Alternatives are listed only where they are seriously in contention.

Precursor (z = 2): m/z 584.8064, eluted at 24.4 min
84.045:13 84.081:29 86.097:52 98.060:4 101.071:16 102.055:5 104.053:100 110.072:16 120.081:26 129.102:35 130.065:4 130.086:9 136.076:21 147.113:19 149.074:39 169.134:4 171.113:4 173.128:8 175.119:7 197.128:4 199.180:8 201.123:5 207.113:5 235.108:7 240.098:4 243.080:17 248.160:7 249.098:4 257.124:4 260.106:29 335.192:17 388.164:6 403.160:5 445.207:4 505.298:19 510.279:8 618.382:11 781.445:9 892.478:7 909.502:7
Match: MQQYLGLSTK - very high, 99%
PTMs: none
Molecular formula: C51H85N13O16S
Calculated monoisotopic mass: 1167.5958 Da
Share of listed intensity explained: 76%
Bonds covered: 7 of 9
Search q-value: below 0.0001
Taxon: Aliivibrio salmonicida
Observed mass: 1167.598 Da
Peak assignments: 84.045 imm. Q-NH3 | 84.081 imm. K-NH3 | 86.097 imm. L/I | 101.071 imm. Q | 104.053 imm. M | 129.102 y1-H2O | 130.086 y1-NH3 | 136.076 imm. Y | 147.113 y1 | 171.113 int LG | 173.128 int LS-CO | 201.123 int LS | 243.080 b2-NH3 | 248.160 y2 | 257.124 int QQ | 260.106 b2 | 335.192 y3 | 388.164 b3 | 505.298 y5 | 510.279 y9-H2O^2 | 618.382 y6 | 781.445 y7 | 892.478 y8-NH3 | 909.502 y8

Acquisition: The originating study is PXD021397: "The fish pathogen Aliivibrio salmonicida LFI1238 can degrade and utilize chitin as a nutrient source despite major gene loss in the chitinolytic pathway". Species: Aliivibrio salmonicida LFI1238. The sample: strain: LFI1238; medium: minimal medium with 1% beta-chitin as sole carbon source; time: mid-exponential phase. Protein cleavage by trypsin. The instrument was Q Exactive, and the fragmentation method was HCD.